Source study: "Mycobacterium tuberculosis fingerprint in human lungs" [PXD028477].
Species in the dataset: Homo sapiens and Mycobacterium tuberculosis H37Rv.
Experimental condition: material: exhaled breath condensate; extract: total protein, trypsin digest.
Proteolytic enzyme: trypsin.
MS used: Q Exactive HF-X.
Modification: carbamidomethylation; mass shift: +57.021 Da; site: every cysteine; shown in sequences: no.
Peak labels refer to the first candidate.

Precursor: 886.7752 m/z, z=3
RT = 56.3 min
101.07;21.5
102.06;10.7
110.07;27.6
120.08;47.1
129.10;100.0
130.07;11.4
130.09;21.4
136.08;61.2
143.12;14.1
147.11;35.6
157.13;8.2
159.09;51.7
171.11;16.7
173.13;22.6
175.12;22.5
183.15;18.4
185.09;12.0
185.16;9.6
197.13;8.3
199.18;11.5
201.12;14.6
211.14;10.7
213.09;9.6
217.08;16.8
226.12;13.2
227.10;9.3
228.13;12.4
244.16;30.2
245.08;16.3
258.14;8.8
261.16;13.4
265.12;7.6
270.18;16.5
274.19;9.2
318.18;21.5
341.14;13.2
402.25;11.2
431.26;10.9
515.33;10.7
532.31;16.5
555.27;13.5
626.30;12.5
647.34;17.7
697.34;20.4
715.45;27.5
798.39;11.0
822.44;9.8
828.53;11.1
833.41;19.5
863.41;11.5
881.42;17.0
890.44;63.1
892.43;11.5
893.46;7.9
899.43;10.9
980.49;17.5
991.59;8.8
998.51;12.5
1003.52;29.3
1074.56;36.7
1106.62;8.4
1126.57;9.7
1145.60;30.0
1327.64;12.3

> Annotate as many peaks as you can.
101.07 (Q immonium), 110.07 (H immonium), 120.08 (F immonium), 129.10 (y1-H2O), 130.09 (y1-NH3), 143.12 (internal LG-CO), 147.11 (y1), 159.09 (W immonium), 171.11 (internal LG), 173.13 (internal TV-CO), 201.12 (internal TV), 217.08 (internal DT), 228.13 (internal VQ), 258.14 (y5-NH3²⁺), 261.16 (y2), 318.18 (y3), 431.26 (y4), 532.31 (y5), 555.27 (b5), 626.30 (b6), 647.34 (y6), 697.34 (b7), 798.39 (b8), 833.41 (y7), 881.42 (b9-H2O), 890.44 (y8), 899.43 (b9), 980.49 (b10-H2O), 998.51 (b10), 1003.52 (y9), 1074.56 (y10), 1126.57 (b11), 1145.60 (y11), 1327.64 (b14)

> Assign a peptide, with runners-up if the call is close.
- AQFHAAATTVQGSGWAALGWDTLGNK (very high)

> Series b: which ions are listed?
b5, b6, b7, b8, b9, b10, b11 and b14.

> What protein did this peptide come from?
Superoxide dismutase [Fe] (sodB, P9WGE7, Mycobacterium tuberculosis), residues 111 to 136.

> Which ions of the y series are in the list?
y1, y2, y3, y4, y5, y6, y7, y8, y9, y10 and y11.